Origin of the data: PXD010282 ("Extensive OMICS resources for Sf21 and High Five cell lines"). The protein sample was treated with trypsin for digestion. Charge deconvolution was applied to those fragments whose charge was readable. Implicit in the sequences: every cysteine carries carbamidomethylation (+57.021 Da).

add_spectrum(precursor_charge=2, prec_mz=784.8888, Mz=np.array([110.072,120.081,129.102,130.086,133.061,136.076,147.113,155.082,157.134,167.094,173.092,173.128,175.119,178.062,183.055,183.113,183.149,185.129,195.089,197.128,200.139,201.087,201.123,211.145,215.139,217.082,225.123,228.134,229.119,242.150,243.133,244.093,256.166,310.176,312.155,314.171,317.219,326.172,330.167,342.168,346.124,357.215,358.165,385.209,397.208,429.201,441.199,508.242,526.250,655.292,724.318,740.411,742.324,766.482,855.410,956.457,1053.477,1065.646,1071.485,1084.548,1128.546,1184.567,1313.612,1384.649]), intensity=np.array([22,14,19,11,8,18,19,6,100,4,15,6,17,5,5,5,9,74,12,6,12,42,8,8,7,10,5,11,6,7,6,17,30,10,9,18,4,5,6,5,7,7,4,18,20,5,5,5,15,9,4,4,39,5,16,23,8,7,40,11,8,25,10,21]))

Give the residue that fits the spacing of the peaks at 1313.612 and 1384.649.
The difference is 71.037, which corresponds to alanine (A), residue mass 71.037.

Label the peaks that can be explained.
147.113,y1
310.176,y2
397.208,y3
526.250,y4
655.292,y5
742.324,y6
855.410,y7
956.457,y8
1071.485,y9
1184.567,y10
1313.612,y11
1384.649,y12
185.129,b2
256.166,b3
385.209,b4
129.102,y1-H2O
130.086,y1-NH3
508.242,y4-H2O
724.318,y6-H2O
1053.477,y9-H2O
157.134,a2
357.215,a4
173.092,internal-AE-CO
173.128,internal-LS-CO
183.113,internal-LS-H2O
197.128,internal-TL-H2O
201.087,internal-AE
201.123,internal-LS
215.139,internal-TL
217.082,internal-DT
225.123,internal-EL-H2O
229.119,internal-LD
243.133,internal-EL
312.155,internal-LDT-H2O
314.171,internal-IAE
330.167,internal-LDT
346.124,internal-SEE
429.201,internal-AELD
136.076,immonium Y

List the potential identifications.
1) AIAELDTLSEESYK (confidence 99%)

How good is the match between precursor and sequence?
Calc. m/z 784.8881, error +0.8 ppm.

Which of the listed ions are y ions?
y1, y2, y3, y4, y5, y6, y7, y8, y9, y10, y11 and y12.

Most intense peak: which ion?
The peak at m/z 157.134 comes from a2, that is, the first 2 residues (AI), charge 1+, minus CO.